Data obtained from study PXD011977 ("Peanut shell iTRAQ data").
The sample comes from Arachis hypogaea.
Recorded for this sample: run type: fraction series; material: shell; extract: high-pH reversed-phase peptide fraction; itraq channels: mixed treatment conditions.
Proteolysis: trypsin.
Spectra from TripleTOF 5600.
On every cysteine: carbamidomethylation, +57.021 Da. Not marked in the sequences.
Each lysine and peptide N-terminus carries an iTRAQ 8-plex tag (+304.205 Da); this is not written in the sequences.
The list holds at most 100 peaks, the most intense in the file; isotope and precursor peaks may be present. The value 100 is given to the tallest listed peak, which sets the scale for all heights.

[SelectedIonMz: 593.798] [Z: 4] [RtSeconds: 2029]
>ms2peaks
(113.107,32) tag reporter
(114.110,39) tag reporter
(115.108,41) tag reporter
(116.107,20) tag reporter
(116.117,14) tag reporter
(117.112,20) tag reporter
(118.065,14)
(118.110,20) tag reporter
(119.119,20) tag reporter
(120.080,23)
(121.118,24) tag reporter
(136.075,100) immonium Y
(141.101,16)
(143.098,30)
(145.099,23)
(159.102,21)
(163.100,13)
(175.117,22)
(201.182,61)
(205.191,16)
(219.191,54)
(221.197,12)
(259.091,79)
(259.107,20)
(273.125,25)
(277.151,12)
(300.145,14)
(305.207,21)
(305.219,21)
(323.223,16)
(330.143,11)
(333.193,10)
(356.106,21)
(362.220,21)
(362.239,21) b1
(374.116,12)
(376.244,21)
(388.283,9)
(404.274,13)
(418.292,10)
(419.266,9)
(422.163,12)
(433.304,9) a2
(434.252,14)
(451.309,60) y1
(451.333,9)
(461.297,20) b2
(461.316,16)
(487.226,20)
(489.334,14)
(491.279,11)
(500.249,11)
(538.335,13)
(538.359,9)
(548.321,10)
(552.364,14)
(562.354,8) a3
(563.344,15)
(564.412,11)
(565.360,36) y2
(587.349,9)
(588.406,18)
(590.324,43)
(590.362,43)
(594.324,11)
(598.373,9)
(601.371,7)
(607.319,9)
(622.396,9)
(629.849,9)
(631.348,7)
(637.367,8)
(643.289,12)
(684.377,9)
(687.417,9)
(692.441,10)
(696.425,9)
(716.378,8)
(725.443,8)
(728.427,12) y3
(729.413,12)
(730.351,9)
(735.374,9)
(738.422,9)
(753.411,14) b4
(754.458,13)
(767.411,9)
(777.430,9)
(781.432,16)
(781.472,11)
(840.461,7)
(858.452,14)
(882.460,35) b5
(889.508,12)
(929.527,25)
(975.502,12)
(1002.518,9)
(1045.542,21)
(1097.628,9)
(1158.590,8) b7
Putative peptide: GVEYEYIEEDIYNK, probability 0.99
Chemical formula: C94[13C]14H162N22[15N]2O35 | Theoretical neutral mass: 2371.2045 Da | Explained intensity: 30% | Bond coverage: 8 of 13 | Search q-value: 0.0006 | Organism: Arachis hypogaea | Stretches of unproven order: E3-Y4, Y6-I7, E8-I11